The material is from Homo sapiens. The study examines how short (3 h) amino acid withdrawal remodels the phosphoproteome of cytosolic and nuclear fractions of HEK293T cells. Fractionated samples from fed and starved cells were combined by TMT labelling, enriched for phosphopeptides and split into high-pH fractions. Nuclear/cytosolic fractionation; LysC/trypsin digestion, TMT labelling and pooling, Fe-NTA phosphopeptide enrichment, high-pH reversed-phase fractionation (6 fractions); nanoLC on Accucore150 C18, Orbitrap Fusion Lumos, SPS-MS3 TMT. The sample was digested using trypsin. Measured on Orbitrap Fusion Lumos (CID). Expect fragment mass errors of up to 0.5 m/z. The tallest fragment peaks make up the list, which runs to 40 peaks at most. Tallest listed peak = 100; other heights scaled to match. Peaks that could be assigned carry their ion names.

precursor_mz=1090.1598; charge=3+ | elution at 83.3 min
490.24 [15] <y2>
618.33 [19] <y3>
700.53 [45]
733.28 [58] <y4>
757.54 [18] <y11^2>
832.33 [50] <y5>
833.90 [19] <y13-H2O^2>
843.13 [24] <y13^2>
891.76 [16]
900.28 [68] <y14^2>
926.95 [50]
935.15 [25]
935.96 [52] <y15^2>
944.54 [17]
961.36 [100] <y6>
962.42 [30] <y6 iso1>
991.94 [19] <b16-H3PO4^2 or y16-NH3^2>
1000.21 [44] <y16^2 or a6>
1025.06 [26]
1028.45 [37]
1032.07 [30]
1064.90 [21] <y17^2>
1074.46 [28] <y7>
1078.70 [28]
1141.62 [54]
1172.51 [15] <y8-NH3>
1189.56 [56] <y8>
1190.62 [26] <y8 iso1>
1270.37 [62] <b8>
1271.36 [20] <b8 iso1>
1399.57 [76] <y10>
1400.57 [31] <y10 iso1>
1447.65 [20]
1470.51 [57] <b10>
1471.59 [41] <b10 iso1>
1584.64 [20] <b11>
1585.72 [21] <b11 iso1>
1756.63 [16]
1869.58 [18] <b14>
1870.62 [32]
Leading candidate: (tmt)-EES(ph)EDELEEANGNNPIDIEVDQNK(tmt) [near certain, 99%]
Mods: a TMT 6/10/11-plex tag on the N-terminus, phosphorylation on S3 and a TMT 6/10/11-plex tag on K24; Formula: C126[13C]8H213N32[15N]2O58P; Calculated monoisotopic mass: 3267.4710 Da; Precursor mass error: -4.1 ppm; Matched intensity: 72%; Bond coverage: 14 of 23; From protein: REST corepressor 1 (RCOR1, Q9UKL0); Taxon: Homo sapiens